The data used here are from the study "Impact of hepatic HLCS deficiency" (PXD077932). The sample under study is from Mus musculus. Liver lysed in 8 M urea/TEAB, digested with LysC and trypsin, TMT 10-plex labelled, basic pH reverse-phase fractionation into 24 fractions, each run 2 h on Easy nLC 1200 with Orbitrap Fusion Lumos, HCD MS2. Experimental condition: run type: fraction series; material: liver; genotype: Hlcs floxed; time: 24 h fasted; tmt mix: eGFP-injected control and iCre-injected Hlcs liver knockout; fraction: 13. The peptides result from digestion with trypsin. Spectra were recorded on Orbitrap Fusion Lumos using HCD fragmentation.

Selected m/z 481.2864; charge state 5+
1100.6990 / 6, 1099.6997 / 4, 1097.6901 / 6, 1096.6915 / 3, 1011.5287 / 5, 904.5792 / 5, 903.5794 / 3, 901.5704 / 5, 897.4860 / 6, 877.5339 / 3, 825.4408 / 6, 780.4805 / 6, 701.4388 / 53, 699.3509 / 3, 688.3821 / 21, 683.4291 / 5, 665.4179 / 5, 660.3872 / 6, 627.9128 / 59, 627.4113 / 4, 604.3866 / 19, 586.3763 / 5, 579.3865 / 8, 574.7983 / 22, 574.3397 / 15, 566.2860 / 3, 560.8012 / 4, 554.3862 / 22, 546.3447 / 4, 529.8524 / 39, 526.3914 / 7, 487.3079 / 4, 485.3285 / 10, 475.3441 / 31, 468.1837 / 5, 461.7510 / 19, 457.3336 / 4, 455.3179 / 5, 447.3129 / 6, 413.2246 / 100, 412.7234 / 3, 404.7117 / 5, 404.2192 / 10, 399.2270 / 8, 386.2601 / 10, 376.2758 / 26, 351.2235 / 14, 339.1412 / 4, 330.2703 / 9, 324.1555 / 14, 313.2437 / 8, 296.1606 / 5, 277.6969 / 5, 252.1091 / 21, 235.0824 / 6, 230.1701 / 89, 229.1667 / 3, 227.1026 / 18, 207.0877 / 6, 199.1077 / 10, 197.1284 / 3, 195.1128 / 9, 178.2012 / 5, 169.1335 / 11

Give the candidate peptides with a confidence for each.
#1 HNSEK[TMT6plex]PPEPVK[TMT6plex]PEVK[TMT6plex] (0.99)

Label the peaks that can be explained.
b(5)++ = 413.2246, tag ion = 230.1701, y(7)++ = 627.9128, y(4) = 701.4388, y(5)++ = 529.8524, y(2) = 475.3441, y(1) = 376.2758, internal PVK[TMT6plex] = 554.3862, b(8)++ = 574.7983, b(2) = 252.1091, internal NSEK[TMT6plex] = 688.3821, y(3) = 604.3866, b(6)++ = 461.7510, internal PE = 227.1026, internal SEK[TMT6plex] = 574.3397, y(4)++ = 351.2235, internal PPE = 324.1555, internal PV-CO = 169.1335, internal PE-CO = 199.1077, b(5)-H2O++ = 404.2192, internal PP = 195.1128, y(6)++ = 579.3865, b(5) = 825.4408, b(2)-NH3 = 235.0824, y(10)-H2O++ = 780.4805, b(4) = 468.1837, y(4)-H2O = 683.4291, internal K[TMT6plex]P = 455.3179, y(3)-H2O = 586.3763, b(5)-NH3++ = 404.7117, y(2)-H2O = 457.3336, internal EK[TMT6plex] = 487.3079, b(3) = 339.1412, internal PV = 197.1284, internal PPEPVK[TMT6plex] = 877.5339, b(8)-NH3++ = 566.2860

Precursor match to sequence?
The mass error is +0.8 ppm, as the calculated m/z is 481.2860.

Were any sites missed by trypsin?
No.